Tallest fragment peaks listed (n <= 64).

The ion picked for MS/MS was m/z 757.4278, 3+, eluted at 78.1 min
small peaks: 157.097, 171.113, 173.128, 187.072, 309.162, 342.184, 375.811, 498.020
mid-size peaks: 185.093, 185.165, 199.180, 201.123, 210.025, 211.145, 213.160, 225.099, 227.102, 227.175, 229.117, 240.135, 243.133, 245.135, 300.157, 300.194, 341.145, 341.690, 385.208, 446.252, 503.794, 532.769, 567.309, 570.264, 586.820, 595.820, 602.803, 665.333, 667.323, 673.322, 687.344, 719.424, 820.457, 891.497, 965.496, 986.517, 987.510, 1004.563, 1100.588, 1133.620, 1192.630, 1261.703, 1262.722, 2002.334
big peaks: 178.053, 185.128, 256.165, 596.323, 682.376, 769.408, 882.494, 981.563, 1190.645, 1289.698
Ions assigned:
m/z 185.128: y1 +R(+10.01)
m/z 256.165: y2 +A
m/z 385.208: y3 +E
m/z 682.376: y6 +PSL
m/z 341.690: y6++
m/z 769.408: y7 +S
m/z 882.494: y8 +L
m/z 981.563: y9 +V
m/z 227.175: b2 +LL
m/z 820.457: b7
m/z 891.497: b8 +A
m/z 446.252: b8++
m/z 1133.620: b10 +LE
m/z 567.309: b10++
m/z 1190.645: b11 +G
m/z 595.820: b11++
m/z 1289.698: b12 +V
m/z 586.820: b11-H2O++
m/z 199.180: a2
m/z 157.097: GV internal
m/z 173.128: LS-CO internal
m/z 185.093: SP internal
m/z 185.165: VL-CO internal
m/z 187.072: DA internal
m/z 201.123: LS internal
m/z 213.160: VL internal
m/z 243.133: LE internal
m/z 300.157: DAL internal
m/z 300.194: VLS internal
m/z 341.145: PQD internal
Putative IDs:
1) LLSR(+10.01)PQDALEGVVLSPSLEAR(+10.01)	99%
Matched intensity: 63% | Bond coverage: 12 of 20 | Source protein: ATPase family AAA domain-containing protein 3A (ATAD3A, Q9NVI7) | Position in protein: 307-327 | Species: Homo sapiens

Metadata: The origin of the sample is Homo sapiens. The protease here was trypsin. The instrument used was Q Exactive.